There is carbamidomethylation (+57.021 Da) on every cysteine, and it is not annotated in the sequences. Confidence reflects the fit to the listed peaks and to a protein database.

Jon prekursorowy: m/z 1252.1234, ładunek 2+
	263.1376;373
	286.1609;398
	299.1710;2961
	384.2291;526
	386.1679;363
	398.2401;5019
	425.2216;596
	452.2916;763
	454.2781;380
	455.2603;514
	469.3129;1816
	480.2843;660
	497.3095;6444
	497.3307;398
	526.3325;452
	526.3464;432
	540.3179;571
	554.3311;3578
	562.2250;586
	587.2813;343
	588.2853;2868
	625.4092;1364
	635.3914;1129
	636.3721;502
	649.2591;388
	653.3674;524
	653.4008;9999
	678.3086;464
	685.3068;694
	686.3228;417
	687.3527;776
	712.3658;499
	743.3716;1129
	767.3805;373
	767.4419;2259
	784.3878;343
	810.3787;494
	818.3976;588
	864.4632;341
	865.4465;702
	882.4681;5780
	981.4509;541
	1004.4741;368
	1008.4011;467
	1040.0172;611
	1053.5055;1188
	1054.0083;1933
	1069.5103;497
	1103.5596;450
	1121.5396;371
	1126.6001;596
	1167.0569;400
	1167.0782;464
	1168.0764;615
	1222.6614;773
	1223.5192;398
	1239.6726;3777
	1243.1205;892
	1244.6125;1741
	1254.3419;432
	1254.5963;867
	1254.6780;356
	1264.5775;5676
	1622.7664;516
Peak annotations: 425.2216: y(3) +MFK; 588.2853: y(4) +Y; 687.3527: y(5) +V; 818.3976: y(6) +M; 981.4509: y(7) +Y; 1264.5775: y(10) +PAD; 1053.5055: y(18) 2+; 398.2401: b(4); 497.3095: b(5) +V; 554.3311: b(6) +G; 653.4008: b(7) +V; 767.4419: b(8) +N; 882.4681: b(9) +D; 1126.6001: b(11) +PF; 1239.6726: b(12) +I; 480.2843: b(5)-NH3; 635.3914: b(7)-H2O; 636.3721: b(7)-NH3; 864.4632: b(9)-H2O; 865.4465: b(9)-NH3; 1222.6614: b(12)-NH3; 469.3129: a(5); 526.3325: a(6); 1243.1205: precursor-H2O 2+; 263.1376: int(VY); 386.1679: int(GVND); 1054.0083: y(18) 2+ iso1
Matches: {"GVQIVGVNDPFIPADYMVYMFK": "99%"}
Molecular formula: C118H175N25O31S2
Precursor mass error: -0.2 ppm
Backbone bonds with an ion: 13 of 21
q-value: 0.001
Protein: Glyceraldehyde-3-phosphate dehydrogenase (EDS130_LOCUS20354, A0A814G483)
Position in protein: 28-49
Precursor neutral mass: 2502.232 Da
Termini: one end was not made by the enzyme
Residues whose order the peaks leave open: G1-I4, P10-F11, P13-D15, M20-K22

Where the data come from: Sample source (organism): Adineta vaga. Conditions of this sample: material: whole animal soluble protein extract. The proteins had been digested by trypsin. Instrument | timsTOF Pro.